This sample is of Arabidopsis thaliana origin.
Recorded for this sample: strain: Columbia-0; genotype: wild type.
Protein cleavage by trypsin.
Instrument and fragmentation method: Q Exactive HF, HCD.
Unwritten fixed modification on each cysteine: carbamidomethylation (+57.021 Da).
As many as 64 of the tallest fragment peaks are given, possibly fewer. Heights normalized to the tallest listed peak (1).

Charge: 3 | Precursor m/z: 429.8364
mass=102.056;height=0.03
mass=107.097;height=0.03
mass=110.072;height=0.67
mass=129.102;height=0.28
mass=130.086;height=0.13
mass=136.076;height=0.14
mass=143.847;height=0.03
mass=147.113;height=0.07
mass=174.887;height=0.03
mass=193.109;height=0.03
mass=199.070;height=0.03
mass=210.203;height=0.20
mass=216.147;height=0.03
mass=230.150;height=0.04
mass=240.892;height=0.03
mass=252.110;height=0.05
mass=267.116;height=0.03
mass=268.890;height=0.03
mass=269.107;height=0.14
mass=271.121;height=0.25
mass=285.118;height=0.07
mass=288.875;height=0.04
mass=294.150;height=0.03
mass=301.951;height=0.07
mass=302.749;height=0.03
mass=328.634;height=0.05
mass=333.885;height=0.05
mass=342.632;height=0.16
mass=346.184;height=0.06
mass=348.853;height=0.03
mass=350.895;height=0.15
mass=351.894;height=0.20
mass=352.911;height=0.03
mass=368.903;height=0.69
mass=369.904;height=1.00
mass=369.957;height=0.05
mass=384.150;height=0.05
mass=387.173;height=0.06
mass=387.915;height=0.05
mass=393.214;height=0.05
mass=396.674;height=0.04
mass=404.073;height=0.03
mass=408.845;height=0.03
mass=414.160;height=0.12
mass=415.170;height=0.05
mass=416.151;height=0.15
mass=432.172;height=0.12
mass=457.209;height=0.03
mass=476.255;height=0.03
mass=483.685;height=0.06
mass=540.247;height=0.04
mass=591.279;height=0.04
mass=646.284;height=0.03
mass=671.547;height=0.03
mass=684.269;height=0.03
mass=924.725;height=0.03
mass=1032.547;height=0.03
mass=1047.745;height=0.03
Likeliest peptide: HMYHDM(ox)YM(ox)K
ID confidence: 99%
Precursor mass error: -0.7 ppm
Explained intensity: 38%
Precursor neutral mass: 1286.487 Da
Order not shown by the fragments: none
Fragment ions: 110.07 = imm. H, 129.10 = y1-H2O, 130.09 = y1-NH3, 136.08 = imm. Y, 147.11 = y1, 230.15 = y2-CH4SO, 269.11 = b2, 285.12 = b4^2, 294.15 = y2, 342.63 = b5^2, 384.15 = y8^3, 393.21 = y3-CH4SO, 414.16 = b3-H2O, 416.15 = b6^2, 432.17 = b3, 457.21 = y3, 540.25 = y4-CH4SO, 684.27 = b5